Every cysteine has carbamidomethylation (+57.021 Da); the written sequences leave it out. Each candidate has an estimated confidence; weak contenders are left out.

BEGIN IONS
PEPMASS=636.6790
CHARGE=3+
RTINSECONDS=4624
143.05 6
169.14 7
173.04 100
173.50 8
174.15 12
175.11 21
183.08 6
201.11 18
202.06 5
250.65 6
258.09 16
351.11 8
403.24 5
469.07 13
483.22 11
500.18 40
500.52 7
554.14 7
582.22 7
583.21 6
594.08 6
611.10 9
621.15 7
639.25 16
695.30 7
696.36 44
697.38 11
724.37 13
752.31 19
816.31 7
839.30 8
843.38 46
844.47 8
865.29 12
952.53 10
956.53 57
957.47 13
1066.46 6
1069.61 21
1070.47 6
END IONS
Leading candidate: SLGLTDDHIIFPVPIDR, confident
Elemental formula: C87H138N22O26 | Calculated mass: 1907.0153 Da | Explained intensity: 71% | Cleavages seen: 9 of 16 | Order not fixed by the main ion series: S1-L2, L4-H8, P12-V13, I15-D16
Matched peaks: 173.04 -> a2; 175.11 -> y1; 183.08 -> b2-H2O; 201.11 -> b2; 250.65 -> y4²⁺; 258.09 -> b3; 403.24 -> y3; 483.22 -> y4-NH3; 500.18 -> y4; 582.22 -> y5-NH3; 696.36 -> y6; 697.38 -> y6 isotope; 839.30 -> b8; 843.38 -> y7; 844.47 -> y7 isotope; 952.53 -> b9; 956.53 -> y8; 957.47 -> y8 isotope; 1069.61 -> y9; 1070.47 -> y9 isotope

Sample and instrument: Protease used: trypsin. Fragmentation technique: HCD. Expect fragment mass errors of up to 0.5 m/z.